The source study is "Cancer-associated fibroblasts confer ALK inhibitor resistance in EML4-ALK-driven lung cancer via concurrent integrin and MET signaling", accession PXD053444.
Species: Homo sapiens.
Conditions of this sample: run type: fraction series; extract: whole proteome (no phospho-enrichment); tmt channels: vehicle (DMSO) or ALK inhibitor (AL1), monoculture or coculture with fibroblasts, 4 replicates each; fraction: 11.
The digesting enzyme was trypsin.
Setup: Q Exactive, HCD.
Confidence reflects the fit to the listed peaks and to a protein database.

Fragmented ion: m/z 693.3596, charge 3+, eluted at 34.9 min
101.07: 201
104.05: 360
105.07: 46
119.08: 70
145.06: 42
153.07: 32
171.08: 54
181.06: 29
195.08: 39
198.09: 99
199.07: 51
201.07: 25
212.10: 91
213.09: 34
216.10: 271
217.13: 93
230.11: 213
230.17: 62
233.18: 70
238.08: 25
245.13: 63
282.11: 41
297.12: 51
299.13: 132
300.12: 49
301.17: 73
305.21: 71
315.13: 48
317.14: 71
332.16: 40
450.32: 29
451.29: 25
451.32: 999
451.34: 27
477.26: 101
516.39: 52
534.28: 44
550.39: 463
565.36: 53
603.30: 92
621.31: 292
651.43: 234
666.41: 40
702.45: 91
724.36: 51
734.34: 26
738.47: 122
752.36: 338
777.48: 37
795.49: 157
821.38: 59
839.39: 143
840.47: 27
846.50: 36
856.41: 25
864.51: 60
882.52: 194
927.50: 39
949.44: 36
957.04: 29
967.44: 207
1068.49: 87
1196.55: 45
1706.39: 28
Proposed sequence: [+304.2071]-GDGSMSQTQSGSTVK[+304.2071]
Match confidence: secure
Alternatives: none close
Modifications: a TMTpro tag on the N-terminus and a TMTpro tag on K15 | Formula: C72[13C]14H146N20[15N]4O32S | From protein: Protease 1 (P15636) | Residues: 297-311 | Precursor neutral mass: 2077.057 Da
Ion assignments:
ion	m/z
imm Q	101.07
imm M	104.05
internal GS	145.06
internal SQ-18	198.09
internal QT-18	212.10
internal SQ	216.10
internal QT	230.11
internal SQT-18	299.13
cleaved tag	305.21
internal SQT	317.14
y1	451.32
b2	477.26
b3	534.28
y2	550.39
b4-18	603.30
b4	621.31
y3	651.43
a5	724.36
b5-18	734.34
y4	738.47
b5	752.36
y5-18	777.48
y5	795.49
b6-18	821.38
b6	839.39
y6-18	864.51
y6	882.52
b7-18	949.44
b7	967.44
b8	1068.49
b9	1196.55